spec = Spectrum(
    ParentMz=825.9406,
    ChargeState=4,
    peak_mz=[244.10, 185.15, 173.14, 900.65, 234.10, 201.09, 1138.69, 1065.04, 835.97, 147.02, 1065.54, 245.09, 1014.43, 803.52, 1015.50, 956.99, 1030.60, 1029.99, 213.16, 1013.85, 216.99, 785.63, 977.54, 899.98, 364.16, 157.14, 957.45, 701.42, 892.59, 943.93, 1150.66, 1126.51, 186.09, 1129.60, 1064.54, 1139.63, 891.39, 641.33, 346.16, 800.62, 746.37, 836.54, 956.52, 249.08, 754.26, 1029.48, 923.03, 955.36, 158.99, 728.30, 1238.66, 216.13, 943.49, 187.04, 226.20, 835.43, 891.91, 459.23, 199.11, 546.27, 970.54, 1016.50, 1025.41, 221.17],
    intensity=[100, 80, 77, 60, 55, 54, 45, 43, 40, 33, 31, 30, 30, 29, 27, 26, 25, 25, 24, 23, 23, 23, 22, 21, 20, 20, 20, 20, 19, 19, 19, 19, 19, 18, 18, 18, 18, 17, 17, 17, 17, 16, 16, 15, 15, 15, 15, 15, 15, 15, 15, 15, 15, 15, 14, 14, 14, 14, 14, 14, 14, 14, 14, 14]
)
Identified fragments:
  147.02 y1
  157.14 a2
  158.99 imm W
  185.15 b2
  216.13 y2-H2O
  216.99 y2-NH3
  234.10 y2
  701.42 y7
  746.37 b15^2
  899.98 b18-H2O^2 or b26^3
Best hit: ALGFEAAESSLTKDALVLTPASLWKPSSPVSQ - probable
Formula: C149H238N36O48
Calculated mass: 3299.7289 Da
Precursor mass error: +1.3 ppm
Bonds covered: 5 of 31
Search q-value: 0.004
Protein match: BPI fold-containing family B member 1 (BPIFB1, Q8TDL5)
Species: Homo sapiens
Neutral mass: 3299.733 Da
Order not fixed by the main ion series: A1-L2, G3-A15, L16-K25, P26-V30

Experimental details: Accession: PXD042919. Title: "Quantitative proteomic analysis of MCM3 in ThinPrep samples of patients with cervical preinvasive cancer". This one is from Homo sapiens. Experimental condition: material: cervical cytology cells (ThinPrep liquid-based sample); method: Orbitrap Fusion, DDA. The sample was digested using trypsin. MS2 resolution: low (0.5 m/z tolerance).